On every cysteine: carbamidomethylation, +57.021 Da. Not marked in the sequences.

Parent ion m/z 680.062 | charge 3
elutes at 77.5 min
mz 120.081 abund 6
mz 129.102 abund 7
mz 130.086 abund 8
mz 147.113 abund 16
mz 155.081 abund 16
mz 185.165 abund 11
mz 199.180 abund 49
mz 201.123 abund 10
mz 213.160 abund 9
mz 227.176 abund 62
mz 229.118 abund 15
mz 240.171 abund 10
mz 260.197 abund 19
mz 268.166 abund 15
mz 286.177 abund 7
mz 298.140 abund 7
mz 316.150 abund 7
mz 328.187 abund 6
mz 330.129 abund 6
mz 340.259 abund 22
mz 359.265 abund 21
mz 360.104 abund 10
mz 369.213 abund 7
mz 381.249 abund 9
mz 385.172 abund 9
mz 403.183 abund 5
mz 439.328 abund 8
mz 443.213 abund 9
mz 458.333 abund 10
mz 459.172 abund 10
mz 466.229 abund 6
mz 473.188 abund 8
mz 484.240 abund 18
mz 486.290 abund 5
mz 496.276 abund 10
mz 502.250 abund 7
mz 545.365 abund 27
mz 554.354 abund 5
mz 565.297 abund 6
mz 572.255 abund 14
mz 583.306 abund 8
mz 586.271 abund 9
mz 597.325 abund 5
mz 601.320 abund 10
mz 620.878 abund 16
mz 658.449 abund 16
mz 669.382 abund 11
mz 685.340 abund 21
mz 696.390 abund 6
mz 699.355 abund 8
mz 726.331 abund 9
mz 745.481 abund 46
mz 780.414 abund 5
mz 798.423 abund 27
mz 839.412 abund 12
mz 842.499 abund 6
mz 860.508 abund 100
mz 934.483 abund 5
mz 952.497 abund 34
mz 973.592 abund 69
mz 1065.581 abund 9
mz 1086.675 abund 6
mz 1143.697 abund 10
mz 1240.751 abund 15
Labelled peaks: y1-H2O 129.102, y1-NH3 130.086, y1 147.113, internal PG 155.081, internal IV-CO 185.165, a2 199.180, internal SL 201.123, internal IV 213.160, b2 227.176, internal ID 229.118, y2 260.197, internal PGI 268.166, internal SVV 286.177, internal IDS-H2O 298.140, internal IDS 316.150, internal IVD 328.187, internal VDD 330.129, b3 340.259, y3 359.265, internal DDE 360.104, internal PGII 381.249, internal DSLS 403.183, b4 439.328, internal IVDD 443.213, y4 458.333, internal VDDE 459.172, internal PGIID 496.276, y5 545.365, b5 554.354, internal PGIIDS 583.306, y12++ 620.878, y6 658.449, b6 669.382, y7 745.481, b7-H2O 780.414, b7 798.423, y8-H2O 842.499, y8 860.508, b9-H2O 934.483, b9 952.497, y9 973.592, b10 1065.581, y10 1086.675, y11 1143.697, y12 1240.751
Potential peptides:
1. ILIVDDEPGIIDSLSVVLK [99%]
Molecular formula: C93H160N20O30
Calculated monoisotopic mass: 2037.1609 Da
Backbone bonds with an ion: 17 of 18
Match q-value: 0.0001
Observed mass: 2037.164 Da
Order taken from the database: none

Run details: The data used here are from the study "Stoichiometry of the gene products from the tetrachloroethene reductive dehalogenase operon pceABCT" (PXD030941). The sample derives from Dehalobacter restrictus. Protease: trypsin. Spectra were acquired by HCD fragmentation; the instrument was Orbitrap Exploris 480.